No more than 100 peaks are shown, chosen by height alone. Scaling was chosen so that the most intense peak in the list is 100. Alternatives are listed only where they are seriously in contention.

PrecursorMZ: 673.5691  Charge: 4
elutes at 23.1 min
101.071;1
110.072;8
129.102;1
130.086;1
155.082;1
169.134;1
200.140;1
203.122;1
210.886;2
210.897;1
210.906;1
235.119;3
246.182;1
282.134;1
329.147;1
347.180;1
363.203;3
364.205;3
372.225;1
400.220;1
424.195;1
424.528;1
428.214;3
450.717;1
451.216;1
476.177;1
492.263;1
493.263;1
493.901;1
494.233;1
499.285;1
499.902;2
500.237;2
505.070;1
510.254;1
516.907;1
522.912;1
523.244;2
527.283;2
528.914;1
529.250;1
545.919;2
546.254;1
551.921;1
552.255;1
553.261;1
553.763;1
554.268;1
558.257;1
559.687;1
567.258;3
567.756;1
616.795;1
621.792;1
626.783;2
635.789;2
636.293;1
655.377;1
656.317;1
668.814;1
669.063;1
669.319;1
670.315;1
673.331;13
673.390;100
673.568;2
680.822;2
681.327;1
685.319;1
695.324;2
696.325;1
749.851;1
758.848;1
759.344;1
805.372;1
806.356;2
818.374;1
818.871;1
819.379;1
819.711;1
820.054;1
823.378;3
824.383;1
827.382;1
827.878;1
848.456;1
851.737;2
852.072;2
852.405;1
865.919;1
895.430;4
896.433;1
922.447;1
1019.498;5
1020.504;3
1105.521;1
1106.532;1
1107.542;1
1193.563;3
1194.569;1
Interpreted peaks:
695.324 y7
823.378 y8
922.447 y9
1019.498 y10
510.254 y10^2
1106.532 y11
1193.563 y12
851.737 y25^3
235.119 b2
567.258 b11^2
635.789 b12^2
424.195 b12^3
685.319 b13^2
499.902 b14^3
528.914 b15^3
129.102 y1-H2O
130.086 y1-NH3
200.140 y2-H2O
805.372 y8-H2O
806.356 y8-NH3
558.257 b11-H2O^2
626.783 b12-H2O^2
827.382 b16-H2O^2
827.878 b16-NH3^2
668.814 precursor-H2O^4
669.063 precursor-NH3^4
155.082 int. PG
329.147 int. PGSS
101.071 immonium Q
110.072 immonium H
424.528 b12^3+i
500.237 b14^3+i
529.250 b15^3+i
567.756 b11^2+i
636.293 b12^2+i
669.319 precursor-NH3^4+i
696.325 y7+i
824.383 y8+i
852.072 y25^3+i
852.405 y25^3+2i
1020.504 y10+i
1107.542 y11+i
1194.569 y12+i
Best hit: HPGSSHRDTASHVQSSPVQSDSSTAK with an M+1 precursor
Reliability: 0.80
Could also be: HPGSSHRDTASHVQ[Deamidated]SSPVQSDSSTAK, probability 0.05
Deamidation and a 13C precursor both add about 1 Da.
Source protein: Filaggrin (FLG, P20930) | Residues: 3901-3926 | Species: Homo sapiens | Neutral mass: 2690.247 Da (M+1 peak)

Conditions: The sample material stems from Homo sapiens. The sample: material: stimulated saliva; extract: LysC and trypsin digest; method: nano-LC C18 reversed phase, Q Exactive HF, top12 DDA HCD. Digestion was done with trypsin. Fragmentation type: HCD.